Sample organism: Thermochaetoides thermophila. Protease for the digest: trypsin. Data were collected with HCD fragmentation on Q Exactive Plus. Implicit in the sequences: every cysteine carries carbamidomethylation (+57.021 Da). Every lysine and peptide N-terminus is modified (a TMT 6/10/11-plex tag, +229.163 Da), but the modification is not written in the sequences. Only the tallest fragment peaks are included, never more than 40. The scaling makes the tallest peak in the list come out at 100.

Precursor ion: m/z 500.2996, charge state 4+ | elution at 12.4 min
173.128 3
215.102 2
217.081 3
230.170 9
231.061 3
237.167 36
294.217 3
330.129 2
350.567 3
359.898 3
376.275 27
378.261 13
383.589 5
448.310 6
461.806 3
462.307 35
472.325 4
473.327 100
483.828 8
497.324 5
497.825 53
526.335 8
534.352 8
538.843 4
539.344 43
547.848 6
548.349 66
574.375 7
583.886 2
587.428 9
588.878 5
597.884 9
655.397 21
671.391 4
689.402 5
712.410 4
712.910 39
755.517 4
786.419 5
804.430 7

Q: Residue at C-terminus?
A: That is lysine (K).

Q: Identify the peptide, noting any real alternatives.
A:
#1 KPAPAATVDDTPK - 0.99

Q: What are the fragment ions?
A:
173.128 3 ?
215.102 2 int VD
217.081 3 int DT
230.170 9 cleaved tag
231.061 3 int DD
237.167 36 y2++
294.217 3 b1++
330.129 2 int VDD
350.567 3 ?
359.898 3 ?
376.275 27 y1
378.261 13 b3++
383.589 5 ?
448.310 6 ?
461.806 3 ?
462.307 35 b5++
472.325 4 ?
473.327 100 y2
483.828 8 ?
497.324 5 ?
497.825 53 b6++
526.335 8 ?
534.352 8 ?
538.843 4 ?
539.344 43 b7-H2O++
547.848 6 ?
548.349 66 b7++
574.375 7 y3
583.886 2 ?
587.428 9 b1
588.878 5 b8-H2O++
597.884 9 b8++
655.397 21 b9++
671.391 4 y4-H2O
689.402 5 y4
712.410 4 ?
712.910 39 b10++
755.517 4 b3
786.419 5 y5-H2O
804.430 7 y5